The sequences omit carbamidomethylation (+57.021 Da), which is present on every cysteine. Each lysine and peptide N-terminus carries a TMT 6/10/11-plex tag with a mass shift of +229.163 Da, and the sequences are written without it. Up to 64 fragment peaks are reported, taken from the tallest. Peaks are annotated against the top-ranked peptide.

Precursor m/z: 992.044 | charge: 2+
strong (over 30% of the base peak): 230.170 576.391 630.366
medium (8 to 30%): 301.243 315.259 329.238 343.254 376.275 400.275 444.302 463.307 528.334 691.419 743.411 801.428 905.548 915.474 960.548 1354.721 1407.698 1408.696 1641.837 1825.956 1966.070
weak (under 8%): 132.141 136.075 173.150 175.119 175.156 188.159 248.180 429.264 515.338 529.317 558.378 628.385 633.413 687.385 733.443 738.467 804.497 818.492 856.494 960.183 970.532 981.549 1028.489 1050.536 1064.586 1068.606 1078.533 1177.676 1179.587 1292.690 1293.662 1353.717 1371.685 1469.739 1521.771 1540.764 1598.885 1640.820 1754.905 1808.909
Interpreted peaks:
376.275: y1 +K
463.307: y2 +S
576.391: y3 +L
691.419: y4 +D
804.497: y5 +I
905.548: y6 +T
1068.606: y7 +Y
1353.717: y10 +GNN
1640.820: y13 +TAD
343.254: b1 +I
444.302: b2 +T
515.338: b3 +A
630.366: b4 +D
687.385: b5 +G
801.428: b6 +N
915.474: b7 +N
1078.533: b8 +Y
1179.587: b9 +T
1407.698: b11 +ID
558.378: y3-H2O
1521.771: y12-H2O
315.259: a1
1050.536: a8
136.075: Imm-Y
230.170: cleaved tag
Call: ITADGNNYTIDLSK, near certain, 99%
Molecular formula: C81[13C]8H145N19[15N]2O29
Theoretical neutral mass: 1982.0726 Da
Matched intensity: 60%
Bond coverage: 13 of 13
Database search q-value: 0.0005
Neutral mass: 1982.073 Da
Residues whose order the peaks leave open: none

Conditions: The sample was prepared from Staphylococcus aureus. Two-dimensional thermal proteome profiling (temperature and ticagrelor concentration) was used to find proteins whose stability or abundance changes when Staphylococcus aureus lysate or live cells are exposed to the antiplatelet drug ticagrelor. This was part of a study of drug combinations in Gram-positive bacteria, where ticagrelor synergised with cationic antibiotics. Experimental condition: tmt mix: ticagrelor doses and temperatures (2D thermal proteome profiling). The peptides result from digestion with trypsin. Acquired on Q Exactive.